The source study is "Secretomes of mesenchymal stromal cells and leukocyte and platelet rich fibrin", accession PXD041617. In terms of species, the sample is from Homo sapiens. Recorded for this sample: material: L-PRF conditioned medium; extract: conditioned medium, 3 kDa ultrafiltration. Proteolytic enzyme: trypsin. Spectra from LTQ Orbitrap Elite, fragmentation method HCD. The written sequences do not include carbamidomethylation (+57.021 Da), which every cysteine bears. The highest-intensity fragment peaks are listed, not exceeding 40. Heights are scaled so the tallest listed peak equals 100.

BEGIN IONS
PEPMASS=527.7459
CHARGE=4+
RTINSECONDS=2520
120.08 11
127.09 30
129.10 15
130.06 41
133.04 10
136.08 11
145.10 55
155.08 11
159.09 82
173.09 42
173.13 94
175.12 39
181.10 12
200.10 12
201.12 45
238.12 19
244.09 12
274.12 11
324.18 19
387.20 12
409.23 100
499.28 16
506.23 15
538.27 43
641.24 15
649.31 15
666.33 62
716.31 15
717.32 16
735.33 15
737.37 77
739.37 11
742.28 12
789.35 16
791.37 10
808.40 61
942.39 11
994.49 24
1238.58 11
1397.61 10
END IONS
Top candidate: ATT(-h2o)VTGTPCQDWAAQEPHR
Estimated confidence: 0.50
Next best: ATTVTGT(-h2o)PCQDWAAQEPHR (confidence 0.20); ATTVTGTPCQD(-h2o)WAAQEPHR (confidence 0.10); AT(-h2o)TVTGTPCQDWAAQEPHR (confidence 0.05)
The doubt is over which residue is modified.
Protein's organism: Homo sapiens | Observed mass: 2106.954 Da
Peaks accounted for (best match): 133.04 imm(C(cam)) | 145.10 a2 | 155.08 b2-H2O | 159.09 imm(W) | 173.09 b2 | 173.13 VT-CO internal | 175.12 y1 | 200.10 AQ internal | 201.12 VT internal | 238.12 b3-H2O | 244.09 QD internal | 409.23 y3 | 538.27 y4 | 649.31 y5-NH3 | 666.33 y5 | 737.37 y6 | 789.35 y13-H2O²⁺ | 791.37 y7-NH3 | 808.40 y7 | 994.49 y8 | 1397.61 y11